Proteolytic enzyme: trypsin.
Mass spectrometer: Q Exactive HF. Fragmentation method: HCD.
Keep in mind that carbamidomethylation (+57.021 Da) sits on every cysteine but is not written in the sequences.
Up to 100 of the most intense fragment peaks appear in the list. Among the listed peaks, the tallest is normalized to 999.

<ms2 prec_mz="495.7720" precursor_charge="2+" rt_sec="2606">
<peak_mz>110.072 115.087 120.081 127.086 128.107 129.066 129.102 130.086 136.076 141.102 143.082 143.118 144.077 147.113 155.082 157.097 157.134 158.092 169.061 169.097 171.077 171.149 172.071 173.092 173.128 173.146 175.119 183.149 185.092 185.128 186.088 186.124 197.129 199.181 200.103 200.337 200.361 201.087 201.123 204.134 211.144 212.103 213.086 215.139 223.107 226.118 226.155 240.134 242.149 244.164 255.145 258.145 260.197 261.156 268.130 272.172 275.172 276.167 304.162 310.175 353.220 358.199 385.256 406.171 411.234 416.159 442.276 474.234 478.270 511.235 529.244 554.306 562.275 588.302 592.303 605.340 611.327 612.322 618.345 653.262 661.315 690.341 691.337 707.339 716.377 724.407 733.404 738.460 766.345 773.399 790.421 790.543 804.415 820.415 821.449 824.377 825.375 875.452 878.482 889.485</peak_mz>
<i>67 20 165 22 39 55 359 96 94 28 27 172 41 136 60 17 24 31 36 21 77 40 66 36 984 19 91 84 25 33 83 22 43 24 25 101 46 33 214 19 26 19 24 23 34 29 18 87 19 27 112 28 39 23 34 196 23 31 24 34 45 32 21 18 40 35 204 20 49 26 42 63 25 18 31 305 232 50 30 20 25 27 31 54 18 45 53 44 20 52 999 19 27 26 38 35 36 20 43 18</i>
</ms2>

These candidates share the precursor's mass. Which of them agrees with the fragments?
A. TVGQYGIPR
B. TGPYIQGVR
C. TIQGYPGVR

A; TVGQYGIPR. Matching the b and y ions to the spectrum gives 10 for A, 2 for B and 3 for C.

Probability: 99%
Fragment ions:
- 129.102: int. VG-CO
- 136.076: Y immonium
- 157.097: int. VG
- 158.092: y1-NH3
- 173.128: a2
- 175.119: y1
- 183.149: int. IP-CO
- 186.088: int. GQ
- 201.123: b2
- 211.144: int. IP
- 240.134: b3-H2O
- 255.145: y2-NH3
- 258.145: b3
- 272.172: y2
- 385.256: y3
- 406.171: int. GQYG
- 442.276: y4
- 605.340: y5
- 716.377: y6-NH3
- 733.404: y6
- 773.399: y7-NH3
- 790.421: y7
- 889.485: y8